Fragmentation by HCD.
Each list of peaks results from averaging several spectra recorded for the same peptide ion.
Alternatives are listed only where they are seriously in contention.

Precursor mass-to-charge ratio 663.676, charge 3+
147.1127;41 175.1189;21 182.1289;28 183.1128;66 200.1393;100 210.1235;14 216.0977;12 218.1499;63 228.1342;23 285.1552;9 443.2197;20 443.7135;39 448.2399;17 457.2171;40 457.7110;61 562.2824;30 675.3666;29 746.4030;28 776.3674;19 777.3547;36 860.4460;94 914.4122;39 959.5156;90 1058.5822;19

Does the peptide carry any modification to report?
No, nothing to report.

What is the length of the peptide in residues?
Number of residues: 18.

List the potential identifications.
QVTQHAEHVVNALNTEAK [almost certain]

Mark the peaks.
147.1127 -> y1; 218.1499 -> y2; 448.2399 -> y4; 562.2824 -> y5; 675.3666 -> y6; 746.4030 -> y7; 860.4460 -> y8; 959.5156 -> y9; 1058.5822 -> y10; 228.1342 -> b2; 210.1235 -> b2-H2O; 776.3674 -> b7-H2O; 777.3547 -> b7-NH3; 914.4122 -> b8-NH3; 457.2171 -> b8-H2O(2+); 457.7110 -> b8-NH3(2+); 200.1393 -> a2; 216.0977 -> int(NT); 285.1552 -> int(VNA)

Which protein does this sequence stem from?
L-arabinose isomerase (araA, P08202), residues 26 to 43.

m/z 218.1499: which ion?
The ion y2 gives the peak at m/z 218.1499; it corresponds to the last 2 residues (AK), charge 1+.

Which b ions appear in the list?
b2.